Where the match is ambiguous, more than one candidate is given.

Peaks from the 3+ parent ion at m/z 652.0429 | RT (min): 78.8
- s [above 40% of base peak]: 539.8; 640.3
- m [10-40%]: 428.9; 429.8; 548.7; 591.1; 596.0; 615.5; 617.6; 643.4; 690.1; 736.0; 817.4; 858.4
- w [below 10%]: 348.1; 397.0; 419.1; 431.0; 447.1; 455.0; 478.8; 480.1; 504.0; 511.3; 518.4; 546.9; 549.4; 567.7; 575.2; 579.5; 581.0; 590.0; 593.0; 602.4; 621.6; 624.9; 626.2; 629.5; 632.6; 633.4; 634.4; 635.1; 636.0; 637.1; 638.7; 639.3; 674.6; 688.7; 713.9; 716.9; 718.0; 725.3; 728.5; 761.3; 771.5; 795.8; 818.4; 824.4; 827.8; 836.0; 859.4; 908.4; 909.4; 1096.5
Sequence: LVIGQNGILSTPAVSCIIR
Estimated confidence: 99%
Modified residues: none; Share of listed intensity explained: 27%; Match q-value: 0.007; Measured neutral mass: 1953.107 Da; Order not fixed by the main ion series: L1-Q5, N6-L9, S10-T11, C16-R19
Fragment assignments: y8++ at 429.8, y4 at 504.0, b5 at 511.3, b11-H2O++ at 539.8, b11++ at 548.7, y5 at 591.1, y6 at 690.1, y7 at 761.3, y8 at 858.4, y8 13C at 859.4, b9 at 908.4, b11 at 1096.5

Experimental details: The digesting enzyme was trypsin. The technique used to fragment the peptides was CID. Low-resolution MS/MS; allow 0.5 m/z on fragment masses.